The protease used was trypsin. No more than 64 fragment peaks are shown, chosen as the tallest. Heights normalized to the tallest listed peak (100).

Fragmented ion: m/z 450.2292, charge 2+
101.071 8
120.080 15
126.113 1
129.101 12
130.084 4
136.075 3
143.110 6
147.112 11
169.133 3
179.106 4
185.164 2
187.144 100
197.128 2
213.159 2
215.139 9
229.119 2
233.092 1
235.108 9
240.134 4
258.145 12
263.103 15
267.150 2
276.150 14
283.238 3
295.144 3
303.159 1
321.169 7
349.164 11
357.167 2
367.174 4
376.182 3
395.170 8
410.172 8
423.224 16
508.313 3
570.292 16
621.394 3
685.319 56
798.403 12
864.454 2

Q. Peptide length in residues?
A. Its length is 7 residues.

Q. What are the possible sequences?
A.
* TLDFFEK (firm)

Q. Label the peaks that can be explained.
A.
* 120.080 = imm F
* 129.101 = y1-H2O
* 130.084 = y1-NH3
* 147.112 = y1
* 187.144 = a2
* 197.128 = b2-H2O
* 215.139 = b2
* 229.119 = LD internal
* 235.108 = DF-CO internal
* 258.145 = y2-H2O
* 263.103 = DF internal
* 267.150 = FF-CO internal
* 295.144 = FF internal
* 410.172 = DFF internal
* 423.224 = y3
* 570.292 = y4
* 685.319 = y5
* 798.403 = y6

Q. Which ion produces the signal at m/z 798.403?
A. Ion y6 is the peak at m/z 798.403: the last 6 residues (LDFFEK), charge 1+.